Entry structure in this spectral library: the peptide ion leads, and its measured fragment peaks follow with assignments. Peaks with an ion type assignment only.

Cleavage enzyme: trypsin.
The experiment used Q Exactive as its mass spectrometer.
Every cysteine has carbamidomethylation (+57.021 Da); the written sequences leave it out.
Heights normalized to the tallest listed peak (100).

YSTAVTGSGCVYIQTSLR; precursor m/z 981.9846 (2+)
(136.076 32) = imm Y
(173.091 14) = int TA
(175.119 13) = y1
(251.104 12) = b2
(334.140 28) = b3-H2O
(359.194 16) = int STAV
(405.177 39) = b4-H2O
(476.285 13) = y4
(604.344 27) = y5
(717.427 25) = y6
(880.488 34) = y7
(1139.589 16) = y9
(1196.607 26) = y10
(1283.641 14) = y11
(1340.666 41) = y12
(1341.665 47) = y12 iso1
(1441.713 100) = y13
Confidence: 99%

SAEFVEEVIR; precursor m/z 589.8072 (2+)
(120.081 26) = imm F
(131.082 86) = a2
(159.077 88) = b2
(175.119 26) = y1
(185.165 19) = int VI-CO
(201.087 8) = int AE
(213.160 8) = int VI
(219.149 7) = int FV-CO
(229.118 9) = int VE
(247.144 4) = int FV
(249.124 15) = int EF-CO
(259.093 4) = int EE
(260.124 4) = a3
(270.108 4) = b3-H2O
(271.177 5) = y2-NH3
(277.118 12) = int EF
(288.119 52) = b3
(288.203 11) = y2
(348.156 6) = int AEF
(358.161 9) = int VEE
(370.246 3) = y3-NH3
(376.187 3) = int EFV
(387.271 17) = y3
(407.192 3) = a4
(435.187 13) = b4
(505.230 4) = int EFVE
(516.314 31) = y4
(627.349 11) = y5-H2O
(645.356 100) = y5
(744.425 90) = y6
(891.493 91) = y7
(1002.528 11) = y8-H2O
(1020.537 41) = y8
Confidence: 99%

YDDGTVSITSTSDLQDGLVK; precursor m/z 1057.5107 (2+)
(136.076 54) = imm Y
(147.113 18) = y1
(173.129 7) = int TV-CO
(201.123 12) = int TV
(246.182 18) = y2
(251.103 13) = a2
(256.093 31) = int DGT-H2O
(274.104 22) = int DGT
(279.098 27) = b2
(286.141 9) = int DGL
(288.083 14) = int DDG
(389.131 18) = int DDGT
(394.125 27) = b3
(414.199 8) = int LQDG
(416.287 61) = y4
(451.146 9) = b4
(524.198 9) = a5
(531.315 34) = y5
(534.184 51) = b5-H2O
(552.195 13) = b5
(633.252 12) = b6-H2O
(659.374 21) = y6
(720.287 11) = b7-H2O
(772.454 42) = y7
(887.486 11) = y8
(974.515 29) = y9
(1075.564 20) = y10
(1162.596 49) = y11
(1245.640 11) = y12-H2O
(1263.643 100) = y12
(1376.731 28) = y13
(1445.748 10) = y14-H2O
(1463.759 83) = y14
(1562.825 24) = y15
Confidence: 99%